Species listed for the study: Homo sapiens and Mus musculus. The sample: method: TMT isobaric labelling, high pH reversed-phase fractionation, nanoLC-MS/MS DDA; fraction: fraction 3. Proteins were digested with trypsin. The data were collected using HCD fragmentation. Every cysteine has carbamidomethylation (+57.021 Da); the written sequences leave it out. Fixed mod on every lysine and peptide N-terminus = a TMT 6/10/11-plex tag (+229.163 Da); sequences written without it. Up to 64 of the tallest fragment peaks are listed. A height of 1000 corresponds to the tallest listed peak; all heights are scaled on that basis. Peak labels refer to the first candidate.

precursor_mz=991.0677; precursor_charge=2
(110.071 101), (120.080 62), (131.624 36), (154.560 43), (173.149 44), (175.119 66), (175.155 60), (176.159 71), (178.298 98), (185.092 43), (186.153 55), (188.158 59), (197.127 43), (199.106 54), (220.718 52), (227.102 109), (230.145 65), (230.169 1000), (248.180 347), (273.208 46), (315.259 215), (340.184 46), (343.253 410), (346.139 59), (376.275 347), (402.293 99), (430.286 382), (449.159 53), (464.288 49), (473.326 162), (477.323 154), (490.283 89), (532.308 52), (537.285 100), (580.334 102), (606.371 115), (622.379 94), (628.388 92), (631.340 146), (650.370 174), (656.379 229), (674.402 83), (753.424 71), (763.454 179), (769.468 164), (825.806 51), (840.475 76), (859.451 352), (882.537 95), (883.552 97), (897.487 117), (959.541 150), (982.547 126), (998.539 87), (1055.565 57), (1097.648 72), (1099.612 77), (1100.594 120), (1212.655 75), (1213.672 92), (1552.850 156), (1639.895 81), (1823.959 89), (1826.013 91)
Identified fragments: y1 +K 376.275 | y2 +T 477.323 | y3 +E 606.371 | y4 +F 753.424 | y5 +S 840.475 | y6 +G 897.487 | y7 +T 998.539 | y9 +LT 1212.655 | b1 +L 343.253 | b2 +S 430.286 | b4 +PE 656.379 | b5 +L 769.468 | b6 +L 882.537 | a1 315.259 | a2 402.293 | a4 628.388 | precursor-NH3++ 982.547 | internal-PEL 340.184 | immonium F 120.080 | intact tag 230.169
Match: LSPELLTTGSFETK
P(correct): 0.99
Modifications: only the fixed ones
Calculated mass: 1980.1185 Da
Mass error: +1.2 ppm
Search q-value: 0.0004
Protein match: Hexokinase-2 (Hk2, O08528)
Protein's organism: Mus musculus